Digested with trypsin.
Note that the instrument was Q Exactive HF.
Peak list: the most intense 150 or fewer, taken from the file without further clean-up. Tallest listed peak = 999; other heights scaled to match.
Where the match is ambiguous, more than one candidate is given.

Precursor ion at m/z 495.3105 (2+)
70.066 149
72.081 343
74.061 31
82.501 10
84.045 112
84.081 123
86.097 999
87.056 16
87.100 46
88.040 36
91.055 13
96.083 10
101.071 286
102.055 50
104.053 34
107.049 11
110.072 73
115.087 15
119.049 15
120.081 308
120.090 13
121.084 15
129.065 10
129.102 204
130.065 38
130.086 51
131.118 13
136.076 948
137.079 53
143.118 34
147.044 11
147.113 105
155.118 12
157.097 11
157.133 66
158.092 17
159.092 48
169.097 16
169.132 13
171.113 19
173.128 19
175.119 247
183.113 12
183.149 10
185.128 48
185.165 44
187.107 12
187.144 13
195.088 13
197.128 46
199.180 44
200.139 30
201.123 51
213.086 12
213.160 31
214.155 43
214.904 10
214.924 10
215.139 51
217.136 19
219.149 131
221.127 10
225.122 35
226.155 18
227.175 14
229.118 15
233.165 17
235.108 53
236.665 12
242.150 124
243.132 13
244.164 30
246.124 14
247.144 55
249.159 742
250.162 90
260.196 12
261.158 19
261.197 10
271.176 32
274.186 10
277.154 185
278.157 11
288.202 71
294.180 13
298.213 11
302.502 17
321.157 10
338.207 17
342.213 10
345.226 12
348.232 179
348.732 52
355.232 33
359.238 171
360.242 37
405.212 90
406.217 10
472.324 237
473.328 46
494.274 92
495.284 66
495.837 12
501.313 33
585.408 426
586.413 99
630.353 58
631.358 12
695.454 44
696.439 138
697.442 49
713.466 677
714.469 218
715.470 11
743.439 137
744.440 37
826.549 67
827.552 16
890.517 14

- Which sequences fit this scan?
  * YLQLLALR, 0.99

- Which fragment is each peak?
  84.05 → Imm-Q-NH3
86.10 → Imm-L/I
87.10 → Imm-L/I iso1
101.07 → Imm-Q
136.08 → Imm-Y
137.08 → Imm-Y iso1
157.13 → LA-CO internal
158.09 → y1-NH3
175.12 → y1
185.13 → LA internal
199.18 → LL-CO internal
214.16 → LQ-CO internal
227.18 → LL internal
236.67 → y4 2+
242.15 → LQ internal
249.16 → a2
250.16 → a2 iso1
271.18 → y2-NH3
277.15 → b2
278.16 → b2 iso1
288.20 → y2
298.21 → LLA internal
342.21 → y3-NH3
355.23 → LQL internal
359.24 → y3
360.24 → y3 iso1
405.21 → b3
406.22 → b3 iso1
472.32 → y4
473.33 → y4 iso1
585.41 → y5
586.41 → y5 iso1
696.44 → y6-NH3
697.44 → y6-NH3 iso1
713.47 → y6
714.47 → y6 iso1
715.47 → y6 iso2
826.55 → y7
827.55 → y7 iso1

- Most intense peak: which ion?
  m/z 86.097: Imm-L/I, the immonium ion of leucine or isoleucine.

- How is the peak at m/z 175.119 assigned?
  m/z 175.119 is assigned as y1, that is, the last residue (R), charge 1+.

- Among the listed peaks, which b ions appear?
  b2 and b3.